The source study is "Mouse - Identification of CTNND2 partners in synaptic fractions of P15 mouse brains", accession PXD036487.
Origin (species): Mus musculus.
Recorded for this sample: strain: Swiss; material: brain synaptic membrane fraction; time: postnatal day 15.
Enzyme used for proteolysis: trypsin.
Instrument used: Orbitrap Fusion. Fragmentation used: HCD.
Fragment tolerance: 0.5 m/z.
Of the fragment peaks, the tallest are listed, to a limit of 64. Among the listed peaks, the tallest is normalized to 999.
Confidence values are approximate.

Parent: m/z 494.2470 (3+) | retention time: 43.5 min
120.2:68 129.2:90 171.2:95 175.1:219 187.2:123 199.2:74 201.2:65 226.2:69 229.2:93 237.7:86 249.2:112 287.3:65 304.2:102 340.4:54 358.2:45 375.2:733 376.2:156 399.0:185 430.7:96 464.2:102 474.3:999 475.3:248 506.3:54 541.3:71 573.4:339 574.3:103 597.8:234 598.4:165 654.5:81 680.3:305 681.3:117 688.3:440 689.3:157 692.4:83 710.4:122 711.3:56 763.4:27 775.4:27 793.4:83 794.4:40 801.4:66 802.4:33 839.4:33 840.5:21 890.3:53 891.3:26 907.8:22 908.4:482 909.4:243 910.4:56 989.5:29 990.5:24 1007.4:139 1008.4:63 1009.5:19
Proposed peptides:
  DKGYSELDVVAER (0.99)
Modifications: none
Elemental formula: C63H101N17O24
Precursor error: -0.9 ppm
Matched intensity: 71%
Backbone bonds with an ion: 8 of 12
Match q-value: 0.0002
Neutral mass: 1479.719 Da
Residues whose order the peaks leave open: D1-Y4, S5-E6
Fragment matches: 175.1 (y1) | 304.2 (y2) | 375.2 (y3) | 474.3 (y4) | 237.7 (y4(2+)) | 573.4 (y5) | 688.3 (y6) | 801.4 (y7) | 464.2 (b4) | 680.3 (b6) | 793.4 (b7) | 908.4 (b8) | 1007.4 (b9) | 358.2 (y3-17) | 226.2 (b2-18) | 775.4 (b7-18) | 989.5 (b9-18) | 376.2 (y3+i) | 475.3 (y4+i) | 574.3 (y5+i) | 681.3 (b6+i) | 689.3 (y6+i) | 794.4 (b7+i) | 802.4 (y7+i) | 909.4 (b8+i) | 1008.4 (b9+i)